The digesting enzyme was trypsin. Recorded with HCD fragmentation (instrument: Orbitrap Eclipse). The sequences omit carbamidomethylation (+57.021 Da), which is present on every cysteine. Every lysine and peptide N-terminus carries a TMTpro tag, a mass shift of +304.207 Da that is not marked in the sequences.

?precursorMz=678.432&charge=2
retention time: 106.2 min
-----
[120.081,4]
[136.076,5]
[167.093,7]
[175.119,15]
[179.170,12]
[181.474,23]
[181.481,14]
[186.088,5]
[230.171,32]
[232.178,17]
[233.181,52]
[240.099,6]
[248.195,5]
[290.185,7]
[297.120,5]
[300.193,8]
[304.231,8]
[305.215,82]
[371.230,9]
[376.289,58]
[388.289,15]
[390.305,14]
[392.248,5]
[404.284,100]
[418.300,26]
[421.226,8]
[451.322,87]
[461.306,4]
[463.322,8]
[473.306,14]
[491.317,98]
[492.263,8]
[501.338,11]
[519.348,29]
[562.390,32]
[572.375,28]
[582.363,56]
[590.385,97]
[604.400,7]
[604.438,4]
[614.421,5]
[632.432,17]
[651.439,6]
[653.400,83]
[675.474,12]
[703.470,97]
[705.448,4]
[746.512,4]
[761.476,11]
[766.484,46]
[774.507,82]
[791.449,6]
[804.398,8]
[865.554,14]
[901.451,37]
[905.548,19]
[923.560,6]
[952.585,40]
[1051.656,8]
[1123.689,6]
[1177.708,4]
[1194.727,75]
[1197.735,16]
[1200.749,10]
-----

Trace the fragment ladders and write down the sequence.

Precursor m/z = 678.432, charge = 2+, neutral mass = 1354.849 Da.

y ladder from the C-terminus, baseline water + proton = 19.018:
y1 451.322: +432.304 = K(+304.21)
y2 582.363: +131.041 = M
y3 653.400: +71.037 = A
y4 766.484: +113.084 = L/I
y5 865.554: +99.070 = V
y6 952.585: +87.031 = S
From the last y ion to the intact peptide (MH+): 403.27 = V with the terminal +304.21

Here is the b series, read from the N-terminus and starting from a proton (1.007):
b1 404.284: +403.277 = V with the terminal +304.21
b2 491.317: +87.033 = S
b3 590.385: +99.068 = V
b4 703.470: +113.085 = L/I
b5 774.507: +71.037 = A
b6 905.548: +131.041 = M
From: last b ion; to: whole peptide (MH+ - H2O); difference: 432.30 = K(+304.21)

The peptide assignment is VSVIAMK, for which the calculated mass is 1354.850 Da. The mass differences alone cannot distinguish L from I.

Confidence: 99%
Ions assigned: 300.193 -> int(SVI), 305.215 -> whole tag, 371.230 -> int(SVIA), 376.289 -> a1+, 404.284 -> b1+, 451.322 -> y1+, 463.322 -> a2+, 473.306 -> b2-H2O+, 491.317 -> b2+, 562.390 -> a3+, 572.375 -> b3-H2O+, 582.363 -> y2+, 590.385 -> b3+, 653.400 -> y3+, 675.474 -> a4+, 703.470 -> b4+, 746.512 -> a5+, 766.484 -> y4+, 774.507 -> b5+, 865.554 -> y5+, 905.548 -> b6+, 952.585 -> y6+